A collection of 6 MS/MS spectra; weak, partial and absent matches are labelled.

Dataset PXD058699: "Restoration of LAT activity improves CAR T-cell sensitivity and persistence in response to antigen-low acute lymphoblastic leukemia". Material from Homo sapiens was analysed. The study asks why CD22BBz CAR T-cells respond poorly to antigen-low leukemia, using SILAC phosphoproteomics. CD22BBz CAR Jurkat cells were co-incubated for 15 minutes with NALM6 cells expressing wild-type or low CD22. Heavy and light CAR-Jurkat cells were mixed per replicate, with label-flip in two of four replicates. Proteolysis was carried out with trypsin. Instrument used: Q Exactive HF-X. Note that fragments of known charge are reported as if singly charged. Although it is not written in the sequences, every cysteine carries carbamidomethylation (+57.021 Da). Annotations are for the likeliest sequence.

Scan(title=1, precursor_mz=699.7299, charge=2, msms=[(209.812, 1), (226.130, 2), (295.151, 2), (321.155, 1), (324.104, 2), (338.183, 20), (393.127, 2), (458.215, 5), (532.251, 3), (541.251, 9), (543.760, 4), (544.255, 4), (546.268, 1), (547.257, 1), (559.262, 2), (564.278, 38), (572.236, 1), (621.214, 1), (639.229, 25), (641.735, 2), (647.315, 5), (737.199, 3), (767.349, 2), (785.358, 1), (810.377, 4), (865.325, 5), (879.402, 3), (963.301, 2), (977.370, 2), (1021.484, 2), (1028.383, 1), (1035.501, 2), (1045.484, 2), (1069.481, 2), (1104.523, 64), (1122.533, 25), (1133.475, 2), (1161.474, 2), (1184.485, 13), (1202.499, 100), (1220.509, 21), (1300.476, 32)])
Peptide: not identified

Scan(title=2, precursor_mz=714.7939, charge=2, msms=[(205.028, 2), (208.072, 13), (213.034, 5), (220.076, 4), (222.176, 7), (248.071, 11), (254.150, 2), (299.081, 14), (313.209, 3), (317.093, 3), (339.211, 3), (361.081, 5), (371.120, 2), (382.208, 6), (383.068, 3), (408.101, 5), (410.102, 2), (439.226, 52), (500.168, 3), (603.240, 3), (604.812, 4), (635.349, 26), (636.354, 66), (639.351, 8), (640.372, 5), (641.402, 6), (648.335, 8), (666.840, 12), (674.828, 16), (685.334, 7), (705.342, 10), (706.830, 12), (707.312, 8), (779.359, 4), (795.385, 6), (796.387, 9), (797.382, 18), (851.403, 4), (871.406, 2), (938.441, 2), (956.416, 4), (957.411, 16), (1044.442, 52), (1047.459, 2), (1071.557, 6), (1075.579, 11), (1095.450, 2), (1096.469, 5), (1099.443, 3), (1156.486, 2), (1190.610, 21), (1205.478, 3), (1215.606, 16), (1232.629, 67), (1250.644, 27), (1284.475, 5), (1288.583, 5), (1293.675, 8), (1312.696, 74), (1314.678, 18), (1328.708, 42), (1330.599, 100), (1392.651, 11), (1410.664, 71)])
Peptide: no confident match

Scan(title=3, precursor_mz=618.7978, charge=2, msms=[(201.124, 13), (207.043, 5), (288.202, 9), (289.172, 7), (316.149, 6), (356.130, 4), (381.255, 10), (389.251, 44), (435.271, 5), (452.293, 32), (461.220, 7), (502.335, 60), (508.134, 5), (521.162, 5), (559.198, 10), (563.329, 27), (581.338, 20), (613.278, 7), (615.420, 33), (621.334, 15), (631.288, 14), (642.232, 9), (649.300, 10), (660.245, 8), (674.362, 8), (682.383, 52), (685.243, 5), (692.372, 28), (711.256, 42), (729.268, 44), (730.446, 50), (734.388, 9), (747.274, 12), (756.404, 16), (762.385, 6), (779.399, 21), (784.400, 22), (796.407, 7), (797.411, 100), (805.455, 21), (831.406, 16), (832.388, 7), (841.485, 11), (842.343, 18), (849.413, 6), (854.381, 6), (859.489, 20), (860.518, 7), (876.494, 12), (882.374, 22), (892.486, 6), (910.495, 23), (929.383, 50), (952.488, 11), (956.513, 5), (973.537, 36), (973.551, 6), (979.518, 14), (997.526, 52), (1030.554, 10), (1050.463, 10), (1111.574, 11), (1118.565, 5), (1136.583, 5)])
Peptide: no confident match

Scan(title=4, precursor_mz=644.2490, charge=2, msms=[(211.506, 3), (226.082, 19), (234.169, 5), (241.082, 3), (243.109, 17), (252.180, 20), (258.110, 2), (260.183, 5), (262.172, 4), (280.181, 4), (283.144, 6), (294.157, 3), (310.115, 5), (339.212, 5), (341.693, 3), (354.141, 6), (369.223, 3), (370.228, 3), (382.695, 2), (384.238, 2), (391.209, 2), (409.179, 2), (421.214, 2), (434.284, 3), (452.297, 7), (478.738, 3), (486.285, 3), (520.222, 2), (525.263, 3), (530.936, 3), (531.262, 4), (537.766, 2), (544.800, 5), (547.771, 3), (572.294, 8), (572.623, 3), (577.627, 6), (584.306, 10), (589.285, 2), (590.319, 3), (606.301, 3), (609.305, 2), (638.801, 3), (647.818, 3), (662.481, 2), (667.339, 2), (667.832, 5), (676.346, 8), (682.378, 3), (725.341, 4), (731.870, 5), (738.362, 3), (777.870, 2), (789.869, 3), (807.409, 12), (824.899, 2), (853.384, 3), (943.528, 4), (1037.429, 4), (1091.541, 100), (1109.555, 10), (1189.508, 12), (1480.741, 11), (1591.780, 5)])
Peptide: unknown

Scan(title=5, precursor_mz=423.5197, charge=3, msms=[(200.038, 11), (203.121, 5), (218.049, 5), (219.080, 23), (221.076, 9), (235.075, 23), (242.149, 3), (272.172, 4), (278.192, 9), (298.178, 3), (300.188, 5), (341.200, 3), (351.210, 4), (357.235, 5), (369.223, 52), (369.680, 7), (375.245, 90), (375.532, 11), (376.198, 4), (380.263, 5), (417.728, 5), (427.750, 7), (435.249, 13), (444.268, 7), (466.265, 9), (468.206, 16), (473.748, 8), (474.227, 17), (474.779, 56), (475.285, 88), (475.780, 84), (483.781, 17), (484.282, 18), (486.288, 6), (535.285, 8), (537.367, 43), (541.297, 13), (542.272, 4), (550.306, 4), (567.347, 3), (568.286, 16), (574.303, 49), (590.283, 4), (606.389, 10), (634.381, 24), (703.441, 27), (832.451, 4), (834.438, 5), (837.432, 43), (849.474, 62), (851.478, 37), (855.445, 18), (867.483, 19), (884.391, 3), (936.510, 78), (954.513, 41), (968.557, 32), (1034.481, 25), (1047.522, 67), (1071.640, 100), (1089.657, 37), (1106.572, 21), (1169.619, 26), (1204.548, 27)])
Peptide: not identified

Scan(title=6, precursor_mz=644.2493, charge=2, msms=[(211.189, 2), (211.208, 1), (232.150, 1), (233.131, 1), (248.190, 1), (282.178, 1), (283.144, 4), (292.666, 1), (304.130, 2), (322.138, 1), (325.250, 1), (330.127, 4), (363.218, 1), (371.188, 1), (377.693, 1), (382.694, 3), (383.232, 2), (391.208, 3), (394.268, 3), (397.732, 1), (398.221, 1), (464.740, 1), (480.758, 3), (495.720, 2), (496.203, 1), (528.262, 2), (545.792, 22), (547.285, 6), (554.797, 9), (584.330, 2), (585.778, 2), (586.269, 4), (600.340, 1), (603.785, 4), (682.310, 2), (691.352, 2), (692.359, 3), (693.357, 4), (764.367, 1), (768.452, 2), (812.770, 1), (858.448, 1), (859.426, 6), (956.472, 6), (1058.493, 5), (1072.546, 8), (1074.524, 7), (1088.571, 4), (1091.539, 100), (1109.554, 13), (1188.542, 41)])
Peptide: none found